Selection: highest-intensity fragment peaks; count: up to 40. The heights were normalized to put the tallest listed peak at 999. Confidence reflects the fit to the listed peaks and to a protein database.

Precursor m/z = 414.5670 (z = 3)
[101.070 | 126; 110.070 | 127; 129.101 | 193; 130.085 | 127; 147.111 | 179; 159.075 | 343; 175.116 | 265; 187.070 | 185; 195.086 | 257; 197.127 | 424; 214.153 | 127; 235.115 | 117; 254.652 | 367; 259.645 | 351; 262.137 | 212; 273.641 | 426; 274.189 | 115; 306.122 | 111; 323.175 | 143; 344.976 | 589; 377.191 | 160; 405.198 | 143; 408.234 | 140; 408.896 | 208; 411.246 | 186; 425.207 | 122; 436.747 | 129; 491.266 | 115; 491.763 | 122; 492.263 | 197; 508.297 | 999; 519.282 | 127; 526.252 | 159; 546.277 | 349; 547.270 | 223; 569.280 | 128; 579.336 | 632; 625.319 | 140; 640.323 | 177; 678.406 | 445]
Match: QLQGHVAPHVR (99%)
PTMs: none
Chemical formula: C54H88N20O14
Precursor mass error: +0.2 ppm
Intensity explained: 58%
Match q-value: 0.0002
Precursor neutral mass: 1240.679 Da
Order taken from the database: Q1-Q3
Interpreted peaks:
| m/z | ion |
|---|---|
| 101.070 | a1 |
| 110.070 | imm. H |
| 175.116 | y1 |
| 195.086 | GH internal |
| 214.153 | a2 |
| 254.652 | y4(2+) |
| 273.641 | b5-H2O(2+) |
| 274.189 | y2 |
| 323.175 | b6-H2O(2+) |
| 408.234 | y7(2+) |
| 408.896 | parent-NH3(3+) |
| 411.246 | y3 |
| 436.747 | y8(2+) |
| 491.266 | y4-NH3 |
| 492.263 | y9-NH3(2+) |
| 508.297 | y4 |
| 546.277 | b5-H2O |
| 547.270 | b5-NH3 |
| 579.336 | y5 |
| 678.406 | y6 |

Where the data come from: Experimental condition: organism: Saccharomyces cerevisiae. The protein sample was treated with trypsin for digestion. Fragmented using HCD.